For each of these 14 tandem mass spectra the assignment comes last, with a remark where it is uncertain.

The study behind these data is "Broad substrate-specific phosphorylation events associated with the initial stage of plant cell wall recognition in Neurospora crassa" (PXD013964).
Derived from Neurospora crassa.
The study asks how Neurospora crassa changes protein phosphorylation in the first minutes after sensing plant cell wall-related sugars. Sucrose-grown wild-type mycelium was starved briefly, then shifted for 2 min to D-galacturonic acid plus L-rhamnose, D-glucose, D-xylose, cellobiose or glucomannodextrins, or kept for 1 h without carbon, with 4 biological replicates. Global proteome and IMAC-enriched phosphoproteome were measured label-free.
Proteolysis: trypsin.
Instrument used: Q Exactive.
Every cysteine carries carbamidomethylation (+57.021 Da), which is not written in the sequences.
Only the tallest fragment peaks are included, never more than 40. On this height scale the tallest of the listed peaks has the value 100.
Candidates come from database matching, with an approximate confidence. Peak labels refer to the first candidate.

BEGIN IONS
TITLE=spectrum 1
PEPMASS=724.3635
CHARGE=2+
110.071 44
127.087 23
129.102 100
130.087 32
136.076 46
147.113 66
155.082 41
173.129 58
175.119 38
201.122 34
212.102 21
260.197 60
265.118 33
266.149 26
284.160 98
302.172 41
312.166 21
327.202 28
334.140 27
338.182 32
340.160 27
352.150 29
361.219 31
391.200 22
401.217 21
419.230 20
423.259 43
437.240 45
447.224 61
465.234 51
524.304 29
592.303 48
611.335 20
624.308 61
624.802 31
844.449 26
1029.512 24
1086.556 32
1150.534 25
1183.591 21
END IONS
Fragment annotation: 175.119 y1; 361.219 y3; 1150.534 y12; 624.308 y13^2; 201.122 b2; 844.449 y8-CH4SO; 1086.556 y12-CH4SO; 592.303 y13-CH4SO^2; 173.129 a2
Peptide: LSPGGGATEM[Oxidation]AVSVR (confidence 90%)
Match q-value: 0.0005

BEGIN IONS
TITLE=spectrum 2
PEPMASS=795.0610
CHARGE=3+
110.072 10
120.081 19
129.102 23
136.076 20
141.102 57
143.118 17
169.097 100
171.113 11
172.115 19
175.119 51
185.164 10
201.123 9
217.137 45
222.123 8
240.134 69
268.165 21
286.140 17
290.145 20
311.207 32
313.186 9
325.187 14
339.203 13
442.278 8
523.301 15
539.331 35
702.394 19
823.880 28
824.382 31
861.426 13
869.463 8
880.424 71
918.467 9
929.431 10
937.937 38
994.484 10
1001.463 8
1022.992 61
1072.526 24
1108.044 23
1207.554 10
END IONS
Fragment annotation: 175.119 y1; 290.145 y2; 823.880 y14^2; 880.424 y15^2; 937.937 y16^2; 994.484 y17^2; 1022.992 y18^2; 1072.526 y19^2; 1108.044 y20^2; 169.097 b2; 240.134 b3; 339.203 b4; 861.426 y7-NH3; 1207.554 y10-NH3; 929.431 y16-NH3^2; 222.123 b3-H2O; 141.102 a2; 311.207 a4; 143.118 internal-AV-CO; 171.113 internal-AV; 268.165 internal-PAV; 286.140 internal-GID; 325.187 internal-PAVG; 120.081 immonium F; 136.076 immonium Y; 824.382 y14^2 13C
Peptide: APAVGIDLGTTYSCVGVFREDR (confidence 90%)
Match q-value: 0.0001

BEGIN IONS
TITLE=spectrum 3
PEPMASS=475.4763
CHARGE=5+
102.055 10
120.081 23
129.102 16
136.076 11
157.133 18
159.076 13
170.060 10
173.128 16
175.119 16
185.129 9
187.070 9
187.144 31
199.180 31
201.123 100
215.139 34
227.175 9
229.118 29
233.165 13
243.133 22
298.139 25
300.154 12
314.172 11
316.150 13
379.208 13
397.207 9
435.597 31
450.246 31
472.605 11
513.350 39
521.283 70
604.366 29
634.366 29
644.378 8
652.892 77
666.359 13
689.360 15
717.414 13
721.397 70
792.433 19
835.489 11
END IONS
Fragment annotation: 175.119 y1; 513.350 y4; 604.366 y10^2; 652.892 y11^2; 435.597 y11^3; 717.414 y12^2; 215.139 b2; 644.378 y11-NH3^2; 187.144 a2; 300.154 internal-AID; 314.172 internal-LEA; 102.055 immonium E
Peptide: TLLEAIDAIEPPKRPTDKPLR (confidence 90%)
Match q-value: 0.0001

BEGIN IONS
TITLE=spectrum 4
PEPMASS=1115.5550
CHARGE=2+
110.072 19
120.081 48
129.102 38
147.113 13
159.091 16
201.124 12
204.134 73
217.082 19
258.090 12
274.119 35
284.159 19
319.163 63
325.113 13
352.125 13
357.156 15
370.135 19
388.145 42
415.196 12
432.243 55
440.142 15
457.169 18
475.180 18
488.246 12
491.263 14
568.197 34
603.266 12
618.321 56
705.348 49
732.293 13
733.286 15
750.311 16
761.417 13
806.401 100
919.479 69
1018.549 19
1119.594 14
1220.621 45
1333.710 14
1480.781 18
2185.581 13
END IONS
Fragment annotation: 147.113 y1; 204.134 y2; 319.163 y3; 432.243 y4; 618.321 y5; 705.348 y6; 806.401 y7; 919.479 y8; 1018.549 y9; 1119.594 y10; 1333.710 y12; 1480.781 y13; 217.082 b2; 388.145 b4; 475.180 b5; 750.311 b7; 129.102 y1-H2O; 370.135 b4-H2O; 457.169 b5-H2O; 732.293 b7-H2O; 733.286 b7-NH3; 201.124 internal-TV; 274.119 internal-SW; 415.196 internal-WLD; 488.246 internal-ITSW; 120.081 immonium F; 159.091 immonium W
Peptide: DTNGSQFFITTVITSWLDGK (confidence 99%)
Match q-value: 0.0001

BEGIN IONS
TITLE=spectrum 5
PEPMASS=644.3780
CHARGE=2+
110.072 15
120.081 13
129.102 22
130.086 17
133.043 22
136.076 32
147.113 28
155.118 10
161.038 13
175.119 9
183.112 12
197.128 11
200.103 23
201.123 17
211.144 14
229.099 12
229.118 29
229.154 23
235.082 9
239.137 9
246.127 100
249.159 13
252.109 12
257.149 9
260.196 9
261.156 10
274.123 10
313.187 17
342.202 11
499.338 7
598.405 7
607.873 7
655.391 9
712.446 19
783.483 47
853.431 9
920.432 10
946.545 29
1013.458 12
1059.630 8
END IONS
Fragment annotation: 147.113 y1; 499.338 y4; 598.405 y5; 712.446 y6; 783.483 y7; 946.545 y8; 1059.630 y9; 229.118 b2; 342.202 b3; 129.102 y1-H2O; 130.086 y1-NH3; 229.154 y2-NH3; 201.123 a2; 136.076 immonium Y
Peptide: LDLYANVRPVK (confidence 99%)
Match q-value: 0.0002

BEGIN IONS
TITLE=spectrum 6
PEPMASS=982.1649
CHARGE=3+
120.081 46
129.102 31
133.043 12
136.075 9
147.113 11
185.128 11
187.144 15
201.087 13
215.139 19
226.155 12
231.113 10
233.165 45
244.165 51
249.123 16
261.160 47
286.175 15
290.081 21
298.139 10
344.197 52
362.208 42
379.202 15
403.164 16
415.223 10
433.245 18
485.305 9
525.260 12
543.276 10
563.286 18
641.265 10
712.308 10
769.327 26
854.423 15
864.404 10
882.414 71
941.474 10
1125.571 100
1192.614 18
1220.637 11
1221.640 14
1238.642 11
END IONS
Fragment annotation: 147.113 y1; 244.165 y2; 485.305 y5; 941.474 y9; 1125.571 y11; 563.286 y11^2; 1238.642 y12; 261.160 b2; 362.208 b3; 129.102 y1-H2O; 226.155 y2-H2O; 1220.637 y12-H2O; 1221.640 y12-NH3; 344.197 b3-H2O; 233.165 a2; 185.128 internal-LA; 187.144 internal-TL-CO; 201.087 internal-AE; 215.139 internal-TL; 231.113 internal-FT-H2O; 249.123 internal-FT; 286.175 internal-TLA; 290.081 internal-CE; 403.164 internal-LCE; 433.245 internal-FTLA; 641.265 internal-PSSMTH; 120.081 immonium F; 133.043 immonium C(cam)
Peptide: IFTLAESLGGVESLCEIPSSMTHAGIPK (confidence 90%)
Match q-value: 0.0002

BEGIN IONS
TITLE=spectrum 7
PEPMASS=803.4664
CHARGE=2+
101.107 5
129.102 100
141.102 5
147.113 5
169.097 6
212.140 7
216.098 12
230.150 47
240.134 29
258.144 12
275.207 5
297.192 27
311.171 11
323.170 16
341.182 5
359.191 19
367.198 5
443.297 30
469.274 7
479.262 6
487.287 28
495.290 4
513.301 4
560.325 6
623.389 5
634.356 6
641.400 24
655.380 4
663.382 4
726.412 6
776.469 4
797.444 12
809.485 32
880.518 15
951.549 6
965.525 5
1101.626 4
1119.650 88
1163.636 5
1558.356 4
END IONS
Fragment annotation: 147.113 y1; 275.207 y2; 443.297 y4; 641.400 y6; 809.485 y8; 880.518 y9; 951.549 y10; 1119.650 y12; 560.325 y12^2; 258.144 b2; 359.191 b3; 487.287 b4; 655.380 b6; 726.412 b7; 797.444 b8; 965.525 b10; 1163.636 b12; 129.102 y1-H2O; 623.389 y6-H2O; 1101.626 y12-H2O; 240.134 b2-H2O; 341.182 b3-H2O; 469.274 b4-H2O; 101.107 a1; 230.150 a2; 141.102 internal-PA-CO; 169.097 internal-PA; 297.192 internal-KPA; 311.171 internal-PAAA; 367.198 internal-PAPT; 479.262 internal-PAAAPA; 495.290 internal-PTPAK
Peptide: KETKPAAAPAPTPAKK (confidence 99%)
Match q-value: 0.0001

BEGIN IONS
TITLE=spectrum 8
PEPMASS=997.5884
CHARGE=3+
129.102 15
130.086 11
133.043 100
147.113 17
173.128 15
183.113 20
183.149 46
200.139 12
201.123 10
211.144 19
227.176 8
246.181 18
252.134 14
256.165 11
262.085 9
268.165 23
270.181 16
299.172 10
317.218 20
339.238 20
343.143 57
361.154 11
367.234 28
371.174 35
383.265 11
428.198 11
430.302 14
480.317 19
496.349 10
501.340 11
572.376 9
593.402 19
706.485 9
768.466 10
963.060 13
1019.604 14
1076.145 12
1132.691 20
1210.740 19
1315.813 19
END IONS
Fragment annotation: 147.113 y1; 246.181 y2; 317.218 y3; 430.302 y4; 501.340 y5; 572.376 y6; 768.466 y15^2; 963.060 y18^2; 1019.604 y19^2; 1076.145 y20^2; 1132.691 y21^2; 1210.740 y23^2; 1315.813 y25^2; 201.123 b2; 361.154 b3; 129.102 y1-H2O; 130.086 y1-NH3; 183.113 b2-H2O; 343.143 b3-H2O; 173.128 a2; 183.149 internal-PI-CO; 211.144 internal-PI; 227.176 internal-LL; 256.165 internal-IAA; 262.085 internal-TC; 268.165 internal-PIG; 270.181 internal-IGV; 299.172 internal-IAN; 367.234 internal-PIGV; 371.174 internal-CPI; 383.265 internal-IGVL; 428.198 internal-CPIG; 480.317 internal-PIGVL; 593.402 internal-PIGVLL; 133.043 immonium C(cam)
Peptide: VTCPIGVLLIIFEARPEVIANIAALAVK (confidence 99%)
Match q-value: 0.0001

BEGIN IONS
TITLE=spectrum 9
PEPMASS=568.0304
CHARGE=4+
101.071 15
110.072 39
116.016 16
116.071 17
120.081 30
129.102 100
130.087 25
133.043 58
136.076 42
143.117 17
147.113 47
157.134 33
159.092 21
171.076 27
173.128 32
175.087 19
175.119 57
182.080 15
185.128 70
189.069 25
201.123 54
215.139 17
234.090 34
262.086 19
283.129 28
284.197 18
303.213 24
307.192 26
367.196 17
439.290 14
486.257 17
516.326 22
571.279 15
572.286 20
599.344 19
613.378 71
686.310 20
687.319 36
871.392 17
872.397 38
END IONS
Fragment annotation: 175.119 y1; 303.213 y2; 516.326 y4; 613.378 y5; 307.192 y5^2; 486.257 b4; 599.344 b5; 110.072 immonium H; 133.043 immonium C(cam)
Peptide: KLEDLCPSTHNM[Oxidation]DVPNVKR (confidence 90%)
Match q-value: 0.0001

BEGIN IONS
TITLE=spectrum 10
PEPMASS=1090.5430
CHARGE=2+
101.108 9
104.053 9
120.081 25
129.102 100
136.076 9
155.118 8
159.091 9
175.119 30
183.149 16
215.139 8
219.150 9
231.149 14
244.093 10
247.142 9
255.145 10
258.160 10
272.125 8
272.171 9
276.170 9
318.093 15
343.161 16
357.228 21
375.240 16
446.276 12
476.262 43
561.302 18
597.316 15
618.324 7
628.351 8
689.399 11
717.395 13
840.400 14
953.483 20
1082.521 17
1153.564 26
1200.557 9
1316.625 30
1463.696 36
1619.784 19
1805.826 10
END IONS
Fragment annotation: 175.119 y1; 597.316 y4; 840.400 y6; 953.483 y7; 1082.521 y8; 1153.564 y9; 1316.625 y10; 1463.696 y11; 1619.784 y13; 276.170 b2; 375.240 b3; 446.276 b4; 561.302 b5; 618.324 b6; 717.395 b7; 258.160 b2-H2O; 357.228 b3-H2O; 101.108 a1; 689.399 a7; 219.150 internal-FV-CO; 244.093 internal-NE; 247.142 internal-FV; 272.125 internal-DGV; 343.161 internal-VADG; 120.081 immonium F; 136.076 immonium Y
Peptide: KFVADGVFYAELNEFFQR (confidence 99%)
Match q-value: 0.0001

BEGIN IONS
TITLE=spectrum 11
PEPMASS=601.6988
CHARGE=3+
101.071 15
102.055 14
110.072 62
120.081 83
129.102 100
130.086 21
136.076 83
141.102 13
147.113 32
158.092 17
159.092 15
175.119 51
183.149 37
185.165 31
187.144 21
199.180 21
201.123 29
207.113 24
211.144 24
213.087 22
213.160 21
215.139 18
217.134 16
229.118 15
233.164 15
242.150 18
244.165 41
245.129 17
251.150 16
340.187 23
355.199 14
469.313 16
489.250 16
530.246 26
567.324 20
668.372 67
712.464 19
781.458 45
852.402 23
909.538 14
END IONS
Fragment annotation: 175.119 y1; 567.324 y4; 668.372 y5; 781.458 y6; 469.313 b4; 909.538 b8; 158.092 y1-NH3; 211.144 b2-NH3; 340.187 internal-PLE; 101.071 immonium Q; 102.055 immonium E; 136.076 immonium Y
Peptide: KVIQPLETLLTTYKR (confidence 90%)
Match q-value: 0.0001

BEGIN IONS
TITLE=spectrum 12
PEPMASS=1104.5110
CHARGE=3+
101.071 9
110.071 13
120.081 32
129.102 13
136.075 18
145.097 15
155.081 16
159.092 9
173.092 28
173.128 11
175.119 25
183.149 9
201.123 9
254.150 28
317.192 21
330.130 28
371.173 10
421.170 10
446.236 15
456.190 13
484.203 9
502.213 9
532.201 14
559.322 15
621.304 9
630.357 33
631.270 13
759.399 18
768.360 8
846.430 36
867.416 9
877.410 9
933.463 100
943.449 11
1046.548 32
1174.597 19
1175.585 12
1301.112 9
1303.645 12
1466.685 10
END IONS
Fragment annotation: 175.119 y1; 317.192 y3; 446.236 y4; 559.322 y5; 630.357 y6; 759.399 y7; 846.430 y8; 933.463 y9; 1046.548 y10; 1174.597 y11; 1303.645 y12; 173.092 b2; 502.213 b5; 155.081 b2-H2O; 254.150 b3-H2O; 484.203 b5-H2O; 631.270 b6-H2O; 145.097 a2; 173.128 internal-TV-CO; 201.123 internal-TV; 330.130 internal-VDD; 371.173 internal-PLC; 421.170 internal-YEQ; 101.071 immonium Q; 110.071 immonium H; 120.081 immonium F; 136.075 immonium Y
Peptide: ATVDDFPLCIHM[Oxidation]VSNEYEQLSSEALEAAR (confidence 99%)
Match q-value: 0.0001

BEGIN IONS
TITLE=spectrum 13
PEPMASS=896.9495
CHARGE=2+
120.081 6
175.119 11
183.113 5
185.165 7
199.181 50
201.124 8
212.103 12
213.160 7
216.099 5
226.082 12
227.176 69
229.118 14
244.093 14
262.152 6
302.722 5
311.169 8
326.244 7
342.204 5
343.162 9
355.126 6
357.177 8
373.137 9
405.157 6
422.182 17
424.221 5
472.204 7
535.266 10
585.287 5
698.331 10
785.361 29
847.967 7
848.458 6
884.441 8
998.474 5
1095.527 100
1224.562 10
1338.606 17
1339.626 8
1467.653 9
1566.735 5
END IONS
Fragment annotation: 175.119 y1; 262.152 y2; 422.182 y3; 535.266 y4; 698.331 y5; 785.361 y6; 998.474 y8; 1095.527 y9; 1224.562 y10; 1338.606 y11; 1467.653 y12; 1566.735 y13; 227.176 b2; 326.244 b3; 405.157 y3-NH3; 199.181 a2; 185.165 internal-LV-CO; 201.124 internal-VE-CO; 212.103 internal-PN; 213.160 internal-LV; 216.099 internal-EN-CO; 226.082 internal-EN-H2O; 229.118 internal-VE; 244.093 internal-EN; 311.169 internal-PNV; 342.204 internal-LVE; 343.162 internal-VEN; 355.126 internal-ENE-H2O; 373.137 internal-ENE; 472.204 internal-VENE
Peptide: ILVENEPNVSYICSR (confidence 99%)
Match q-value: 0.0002

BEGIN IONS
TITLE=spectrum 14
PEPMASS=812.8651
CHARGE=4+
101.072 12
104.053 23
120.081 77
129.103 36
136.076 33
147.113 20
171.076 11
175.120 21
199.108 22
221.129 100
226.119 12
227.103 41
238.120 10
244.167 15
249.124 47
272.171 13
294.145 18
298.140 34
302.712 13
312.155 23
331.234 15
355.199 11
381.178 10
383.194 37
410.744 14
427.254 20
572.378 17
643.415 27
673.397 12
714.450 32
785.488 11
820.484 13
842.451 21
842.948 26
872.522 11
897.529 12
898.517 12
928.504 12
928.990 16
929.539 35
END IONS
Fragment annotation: 147.113 y1; 331.234 y3; 572.378 y5; 643.415 y6; 714.450 y7; 785.488 y8; 872.522 y9; 929.539 y10; 249.124 b2; 129.103 y1-H2O; 221.129 a2; 199.108 internal-TP; 227.103 internal-PE; 298.140 internal-PEA; 101.072 immonium Q; 104.053 immonium M; 120.081 immonium F; 136.076 immonium Y
Peptide: TFYSSSAFS[Phospho]PSSETPEATSSGMGSAAALQALK (confidence 30%) / TFYS[Phospho]SSAFSPSSETPEATSSGMGSAAALQALK (confidence 10%) / TFYSS[Phospho]SAFSPSSETPEATSSGMGSAAALQALK (confidence 10%) / TFYSSSAFSPSSET[Phospho]PEATSSGMGSAAALQALK (confidence 10%) / none of these (confidence 40%)
Too few site-determining ions to place the modification firmly.